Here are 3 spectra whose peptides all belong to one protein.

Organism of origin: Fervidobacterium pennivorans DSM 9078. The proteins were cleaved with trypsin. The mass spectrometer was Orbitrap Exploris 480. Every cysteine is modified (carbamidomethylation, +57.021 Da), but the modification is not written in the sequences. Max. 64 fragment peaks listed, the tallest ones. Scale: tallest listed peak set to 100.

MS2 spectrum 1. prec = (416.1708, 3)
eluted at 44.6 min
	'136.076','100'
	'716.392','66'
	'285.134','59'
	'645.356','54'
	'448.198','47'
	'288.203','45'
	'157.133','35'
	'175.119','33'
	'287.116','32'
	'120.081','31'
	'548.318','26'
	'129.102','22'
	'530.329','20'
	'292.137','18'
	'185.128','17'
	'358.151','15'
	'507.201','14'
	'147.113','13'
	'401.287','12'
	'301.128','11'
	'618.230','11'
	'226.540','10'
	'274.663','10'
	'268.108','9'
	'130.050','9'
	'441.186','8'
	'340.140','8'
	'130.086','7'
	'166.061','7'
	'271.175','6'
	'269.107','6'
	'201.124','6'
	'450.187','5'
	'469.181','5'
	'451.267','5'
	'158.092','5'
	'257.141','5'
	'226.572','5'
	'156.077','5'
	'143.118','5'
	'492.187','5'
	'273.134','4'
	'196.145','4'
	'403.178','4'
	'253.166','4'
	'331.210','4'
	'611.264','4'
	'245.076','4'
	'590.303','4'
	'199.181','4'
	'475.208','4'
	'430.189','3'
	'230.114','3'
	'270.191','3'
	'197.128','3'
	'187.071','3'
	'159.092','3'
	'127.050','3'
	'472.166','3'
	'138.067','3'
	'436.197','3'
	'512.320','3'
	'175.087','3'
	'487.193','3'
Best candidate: FHYYEGYHM [99%]
Interpreted peaks: 120.081 -> imm F; 136.076 -> imm Y; 257.141 -> a2; 269.107 -> y2-H2O; 285.134 -> b2; 287.116 -> y2; 358.151 -> internal GYH; 430.189 -> b3-H2O; 448.198 -> b3; 487.193 -> internal EGYH; 507.201 -> y4; 611.264 -> b4; 618.230 -> y5-H2O

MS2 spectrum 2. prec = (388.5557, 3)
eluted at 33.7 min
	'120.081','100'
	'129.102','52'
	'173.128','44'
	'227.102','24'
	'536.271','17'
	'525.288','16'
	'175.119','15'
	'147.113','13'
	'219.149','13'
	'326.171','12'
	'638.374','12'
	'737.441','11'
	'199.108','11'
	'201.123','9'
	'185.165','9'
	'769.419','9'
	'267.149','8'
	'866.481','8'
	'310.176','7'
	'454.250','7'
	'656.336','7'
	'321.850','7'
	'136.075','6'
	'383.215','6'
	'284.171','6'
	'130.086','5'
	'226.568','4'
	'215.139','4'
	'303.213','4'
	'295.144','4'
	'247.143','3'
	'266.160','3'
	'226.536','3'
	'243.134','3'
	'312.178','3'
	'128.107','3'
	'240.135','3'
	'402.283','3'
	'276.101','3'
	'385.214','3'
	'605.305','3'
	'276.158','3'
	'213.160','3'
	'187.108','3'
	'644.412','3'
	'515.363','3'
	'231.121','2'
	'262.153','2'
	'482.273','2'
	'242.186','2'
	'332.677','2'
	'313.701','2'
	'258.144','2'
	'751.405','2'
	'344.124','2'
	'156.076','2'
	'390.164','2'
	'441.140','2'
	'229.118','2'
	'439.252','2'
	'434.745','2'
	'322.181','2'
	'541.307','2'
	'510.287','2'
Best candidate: TVPEVIAAAHR [99%]
Interpreted peaks: 173.128 -> a2; 175.119 -> y1; 201.123 -> b2; 312.178 -> y2; 321.850 -> y9 3+; 326.171 -> internal VPE; 383.215 -> y3; 439.252 -> internal PEVI; 454.250 -> y4; 482.273 -> y9 2+; 525.288 -> y5; 638.374 -> y6; 737.441 -> y7; 866.481 -> y8

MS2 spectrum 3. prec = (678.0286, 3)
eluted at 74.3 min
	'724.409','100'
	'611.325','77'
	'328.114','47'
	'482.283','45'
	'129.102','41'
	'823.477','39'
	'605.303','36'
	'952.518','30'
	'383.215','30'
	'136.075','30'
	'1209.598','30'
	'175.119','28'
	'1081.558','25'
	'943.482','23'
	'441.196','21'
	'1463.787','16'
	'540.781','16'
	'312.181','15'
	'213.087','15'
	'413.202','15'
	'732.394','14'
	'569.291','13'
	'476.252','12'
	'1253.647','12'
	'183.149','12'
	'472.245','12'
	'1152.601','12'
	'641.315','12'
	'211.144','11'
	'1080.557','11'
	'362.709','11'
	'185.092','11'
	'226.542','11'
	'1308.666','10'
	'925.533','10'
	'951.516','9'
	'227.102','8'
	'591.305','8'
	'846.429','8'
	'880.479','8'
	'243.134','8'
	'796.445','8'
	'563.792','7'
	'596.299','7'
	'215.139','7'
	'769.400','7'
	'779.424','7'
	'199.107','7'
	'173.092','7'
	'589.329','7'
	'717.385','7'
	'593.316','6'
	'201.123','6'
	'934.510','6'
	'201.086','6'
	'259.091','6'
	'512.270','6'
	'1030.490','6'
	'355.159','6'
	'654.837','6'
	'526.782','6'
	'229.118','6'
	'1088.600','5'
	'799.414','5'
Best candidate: PDDLKPLTAEEVLEVAHR [99%]
Interpreted peaks: 173.092 -> internal TA; 175.119 -> y1; 183.149 -> internal PL-CO; 185.092 -> a2; 201.086 -> internal AE; 201.123 -> internal DL-CO; 211.144 -> internal PL; 213.087 -> b2; 215.139 -> internal LT; 229.118 -> internal DL; 243.134 -> internal LE; 259.091 -> internal EE; 312.181 -> y2; 328.114 -> b3; 362.709 -> y6 2+; 383.215 -> y3; 413.202 -> a4; 441.196 -> b4; 482.283 -> y4; 512.270 -> internal PLTAE; 540.781 -> b10 2+; 569.291 -> b5; 593.316 -> y5-H2O; 596.299 -> b11-H2O 2+; 605.303 -> b11 2+; 611.325 -> y5; 641.315 -> internal PLTAEE; 654.837 -> b12 2+; 724.409 -> y6; 732.394 -> y13 2+; 779.424 -> b7; 796.445 -> y14 2+; 823.477 -> y7; 880.479 -> b8; 934.510 -> y8-H2O; 951.516 -> b9; 952.518 -> y8; 1080.557 -> b10; 1081.558 -> y9; 1152.601 -> y10; 1209.598 -> b11; 1253.647 -> y11; 1308.666 -> b12; 1463.787 -> y13

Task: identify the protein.
Purine nucleoside phosphorylase (Ferpe_0172, H9U9Y0).

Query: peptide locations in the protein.
FHYYEGYHM (87-95), TVPEVIAAAHR (218-228), PDDLKPLTAEEVLEVAHR (244-261).

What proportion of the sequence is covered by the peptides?
14% coverage, from 38 of 277 residues.